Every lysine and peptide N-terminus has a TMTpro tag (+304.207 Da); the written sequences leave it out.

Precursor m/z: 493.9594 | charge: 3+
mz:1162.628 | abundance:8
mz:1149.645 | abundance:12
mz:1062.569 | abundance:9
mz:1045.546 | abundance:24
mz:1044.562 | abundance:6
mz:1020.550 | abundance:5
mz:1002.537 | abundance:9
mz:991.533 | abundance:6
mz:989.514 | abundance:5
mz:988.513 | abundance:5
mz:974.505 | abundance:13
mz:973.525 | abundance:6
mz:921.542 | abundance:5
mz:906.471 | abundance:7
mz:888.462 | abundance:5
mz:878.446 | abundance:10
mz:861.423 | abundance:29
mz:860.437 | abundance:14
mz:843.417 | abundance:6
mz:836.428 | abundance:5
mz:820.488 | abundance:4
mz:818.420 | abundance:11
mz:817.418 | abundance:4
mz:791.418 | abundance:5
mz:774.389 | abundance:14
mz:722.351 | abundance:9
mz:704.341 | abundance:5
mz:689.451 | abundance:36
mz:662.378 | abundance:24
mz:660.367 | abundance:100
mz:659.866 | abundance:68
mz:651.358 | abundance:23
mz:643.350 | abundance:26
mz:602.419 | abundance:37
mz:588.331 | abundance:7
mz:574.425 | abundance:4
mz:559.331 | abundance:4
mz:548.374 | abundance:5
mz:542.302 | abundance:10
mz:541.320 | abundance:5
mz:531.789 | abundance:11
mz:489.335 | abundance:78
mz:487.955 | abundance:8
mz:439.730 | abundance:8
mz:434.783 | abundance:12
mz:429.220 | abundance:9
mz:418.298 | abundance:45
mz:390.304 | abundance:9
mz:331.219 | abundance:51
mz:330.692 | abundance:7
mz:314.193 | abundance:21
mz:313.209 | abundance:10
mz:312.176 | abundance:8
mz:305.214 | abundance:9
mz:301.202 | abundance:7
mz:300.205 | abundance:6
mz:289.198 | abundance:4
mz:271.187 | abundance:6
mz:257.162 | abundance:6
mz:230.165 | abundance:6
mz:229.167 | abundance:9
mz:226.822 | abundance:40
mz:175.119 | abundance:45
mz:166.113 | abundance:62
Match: LALSMTIDRR (confidence 99%)
PTMs: only the fixed ones
Molecular formula: C57[13C]7H115N17[15N]2O18S
Precursor error: -0.0 ppm
Matched intensity: 61%
Cleavages seen: 8 of 9
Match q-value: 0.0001
Interpreted peaks:
166.11	y2++
175.12	y1
305.21	intact tag
313.21	y2-H2O
314.19	y2-NH3
330.69	y5++
331.22	y2
390.30	a1
418.30	b1
429.22	y3-NH3
439.73	y7++
487.96	parent-H2O+++
489.34	b2
531.79	y9++
541.32	y4-H2O
542.30	y4-NH3
559.33	y4
574.43	a3
602.42	b3
643.35	y5-NH3
689.45	b4
774.39	y6-NH3
791.42	y6
820.49	b5
860.44	y7-H2O
861.42	y7-NH3
878.45	y7
921.54	b6
973.53	y8-H2O
974.51	y8-NH3
991.53	y8
1044.56	y9-H2O
1045.55	y9-NH3
1062.57	y9
1149.65	b8

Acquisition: The digest was prepared with trypsin. The instrument used was Orbitrap Fusion Lumos.